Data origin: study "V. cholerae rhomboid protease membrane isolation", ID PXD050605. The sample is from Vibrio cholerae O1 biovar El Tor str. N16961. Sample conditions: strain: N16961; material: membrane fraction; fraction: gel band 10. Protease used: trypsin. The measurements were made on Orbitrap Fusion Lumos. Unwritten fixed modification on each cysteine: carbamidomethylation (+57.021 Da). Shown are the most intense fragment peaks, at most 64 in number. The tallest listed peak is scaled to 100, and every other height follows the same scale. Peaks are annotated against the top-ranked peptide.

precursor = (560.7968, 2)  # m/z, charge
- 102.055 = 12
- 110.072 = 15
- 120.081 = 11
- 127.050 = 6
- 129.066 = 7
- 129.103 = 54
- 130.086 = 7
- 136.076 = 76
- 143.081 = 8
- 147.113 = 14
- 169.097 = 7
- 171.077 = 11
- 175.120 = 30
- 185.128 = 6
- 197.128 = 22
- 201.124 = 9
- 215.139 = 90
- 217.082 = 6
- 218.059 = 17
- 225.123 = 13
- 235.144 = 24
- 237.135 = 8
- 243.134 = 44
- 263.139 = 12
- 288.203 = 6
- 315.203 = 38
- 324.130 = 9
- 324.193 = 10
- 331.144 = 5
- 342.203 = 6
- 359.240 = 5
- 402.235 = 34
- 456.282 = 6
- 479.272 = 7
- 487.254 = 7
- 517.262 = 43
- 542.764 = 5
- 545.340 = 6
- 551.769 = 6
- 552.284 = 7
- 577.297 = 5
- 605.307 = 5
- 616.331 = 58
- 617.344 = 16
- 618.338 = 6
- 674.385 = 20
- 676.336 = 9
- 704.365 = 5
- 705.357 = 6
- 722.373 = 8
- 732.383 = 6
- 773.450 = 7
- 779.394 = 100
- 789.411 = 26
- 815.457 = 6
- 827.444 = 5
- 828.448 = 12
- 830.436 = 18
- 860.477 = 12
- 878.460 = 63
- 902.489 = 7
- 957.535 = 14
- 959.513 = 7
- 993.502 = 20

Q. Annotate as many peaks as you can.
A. 102.055: a1; 129.103: y1-H2O; 130.086: y1-NH3; 136.076: immonium Y; 147.113: y1; 169.097: int PA; 201.124: y2-NH3; 215.139: a2; 225.123: b2-H2O; 235.144: int VY-CO; 243.134: b2; 263.139: int VY; 315.203: y3; 324.193: b3-H2O; 342.203: b3; 402.235: y4; 487.254: b4-H2O; 517.262: y5; 552.284: prec-NH3 2+; 616.331: y6; 779.394: y7; 878.460: y8

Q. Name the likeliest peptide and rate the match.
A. EIVYVDSPAK [firm, 99%]

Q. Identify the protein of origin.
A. Elongation factor 4 (lepA, Q9KPB0), residues 380 to 389.

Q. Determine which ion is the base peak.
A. At m/z 779.394 the ion is y7, which denotes the last 7 residues (YVDSPAK), charge 1+.

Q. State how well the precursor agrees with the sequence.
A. Using the theoretical m/z of 560.7979, one obtains an error of -1.9 ppm.